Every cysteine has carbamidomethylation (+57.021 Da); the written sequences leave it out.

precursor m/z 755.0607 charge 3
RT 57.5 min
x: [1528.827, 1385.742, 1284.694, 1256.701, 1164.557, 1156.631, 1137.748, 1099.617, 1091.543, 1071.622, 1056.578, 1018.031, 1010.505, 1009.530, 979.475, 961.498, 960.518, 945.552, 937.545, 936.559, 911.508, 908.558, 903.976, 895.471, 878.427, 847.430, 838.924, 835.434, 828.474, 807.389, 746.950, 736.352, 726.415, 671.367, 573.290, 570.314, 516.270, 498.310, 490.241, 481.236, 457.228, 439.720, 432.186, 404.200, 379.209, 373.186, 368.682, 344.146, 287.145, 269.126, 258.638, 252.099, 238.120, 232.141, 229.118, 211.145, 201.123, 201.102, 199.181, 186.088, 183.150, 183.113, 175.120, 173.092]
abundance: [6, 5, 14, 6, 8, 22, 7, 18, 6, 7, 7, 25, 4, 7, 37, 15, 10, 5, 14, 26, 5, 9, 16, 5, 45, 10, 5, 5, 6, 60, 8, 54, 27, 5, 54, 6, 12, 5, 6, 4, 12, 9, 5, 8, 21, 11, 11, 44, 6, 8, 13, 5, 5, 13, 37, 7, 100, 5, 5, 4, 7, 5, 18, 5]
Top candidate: DLDLLRPIYGQTAAYGHFGR
Posterior probability: 99%
Modifications: none; Mass error: +2.5 ppm; Matched intensity: 84%; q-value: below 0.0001; Protein match: S-adenosylmethionine synthase (samII, Q05H71); Protein positions: 361-380; Organism: Streptomyces peucetius; Residues the ladder does not order: D1-L2, P7-I8
Fragment assignments: a2 at 201.123, y7 at 807.389, y6 at 736.352, y5 at 573.290, y8 at 878.427, b3 at 344.146, b2 at 229.118, y9 at 979.475, b6 at 726.415, b8 at 936.559, y18++ at 1018.031, b10 at 1156.631, y3 at 379.209, y1 at 175.120, b9 at 1099.617, y16++ at 903.976, b11 at 1284.694, y2 at 232.141, y4++ at 258.638, b4 at 457.228, y4 at 516.270, y6++ at 368.682, y17++ at 960.518, y15++ at 847.430, a8 at 908.558, y8++ at 439.720, y11 at 1164.557, y7++ at 404.200, internal PI-CO at 183.150, internal PI at 211.145, a9 at 1071.622, y9++ at 490.241, b5 at 570.314, a11 at 1256.701, y5++ at 287.145, b12 at 1385.742, internal TA at 173.092, y15-NH3++ at 838.924, internal GQ at 186.088, y9-H2O++ at 481.236

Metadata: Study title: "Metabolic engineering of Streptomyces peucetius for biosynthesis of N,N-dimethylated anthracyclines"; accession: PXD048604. The sample is from Streptomyces peucetius subsp. caesius. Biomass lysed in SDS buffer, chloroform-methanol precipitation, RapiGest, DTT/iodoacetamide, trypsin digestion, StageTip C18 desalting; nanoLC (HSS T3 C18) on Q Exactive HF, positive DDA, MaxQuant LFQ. Digest: trypsin. Recorded with HCD fragmentation (instrument: Q Exactive HF).